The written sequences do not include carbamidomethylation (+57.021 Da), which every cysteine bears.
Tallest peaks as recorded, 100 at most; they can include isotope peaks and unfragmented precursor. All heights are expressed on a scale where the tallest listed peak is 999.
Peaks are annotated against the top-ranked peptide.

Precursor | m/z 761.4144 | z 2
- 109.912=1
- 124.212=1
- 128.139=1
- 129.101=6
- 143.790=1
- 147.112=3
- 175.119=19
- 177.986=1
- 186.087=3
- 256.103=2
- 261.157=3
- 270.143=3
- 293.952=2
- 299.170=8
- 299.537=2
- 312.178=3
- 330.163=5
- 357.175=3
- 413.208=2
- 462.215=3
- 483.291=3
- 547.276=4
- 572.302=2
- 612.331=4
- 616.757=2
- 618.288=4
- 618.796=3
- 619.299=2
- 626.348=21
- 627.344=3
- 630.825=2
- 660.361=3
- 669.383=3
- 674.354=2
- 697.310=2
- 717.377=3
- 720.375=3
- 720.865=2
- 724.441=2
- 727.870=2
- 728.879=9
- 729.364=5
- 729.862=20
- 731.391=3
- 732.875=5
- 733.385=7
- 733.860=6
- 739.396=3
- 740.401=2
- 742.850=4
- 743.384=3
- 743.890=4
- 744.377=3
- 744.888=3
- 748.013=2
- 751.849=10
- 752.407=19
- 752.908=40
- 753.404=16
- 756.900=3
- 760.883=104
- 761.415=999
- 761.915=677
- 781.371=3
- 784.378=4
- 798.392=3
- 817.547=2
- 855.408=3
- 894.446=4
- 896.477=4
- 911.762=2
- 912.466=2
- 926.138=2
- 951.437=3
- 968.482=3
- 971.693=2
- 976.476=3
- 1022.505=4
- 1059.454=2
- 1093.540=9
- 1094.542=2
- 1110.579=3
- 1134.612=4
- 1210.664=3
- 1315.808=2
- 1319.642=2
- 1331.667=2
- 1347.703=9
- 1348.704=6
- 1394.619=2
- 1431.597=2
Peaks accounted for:
175.12  y1
312.18  y2
626.35  y5
798.39  y7
1110.58  y10
612.33  y11(2+)
186.09  b2
299.17  b3
483.29  b5
724.44  b7
896.48  b9
1210.66  b12
1347.70  b13
674.35  b13(2+)
781.37  y7-NH3
894.45  y8-NH3
1022.51  y9-NH3
1093.54  y10-NH3
547.28  y10-NH3(2+)
660.36  y12-NH3(2+)
752.41  p-H2O(2+)
752.91  p-NH3(2+)
761.42  p(2+)
753.40  p-NH3(2+) 13C
761.92  p(2+) 13C
1094.54  y10-NH3 13C
1348.70  b13 13C
Assignment: GQLLAQLGDSARHR
Posterior probability: 0.99
Modifications: none | Formula: C63H108N24O20 | Mass error: -1.9 ppm | Bond coverage: 8 of 13 | Order taken from the database: G1-Q2, Q6-L7, G8-D9, S10-R12

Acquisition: Recorded for this sample: run type: standard. Peptides were fragmented with HCD. Origin: chemical peptide synthesis.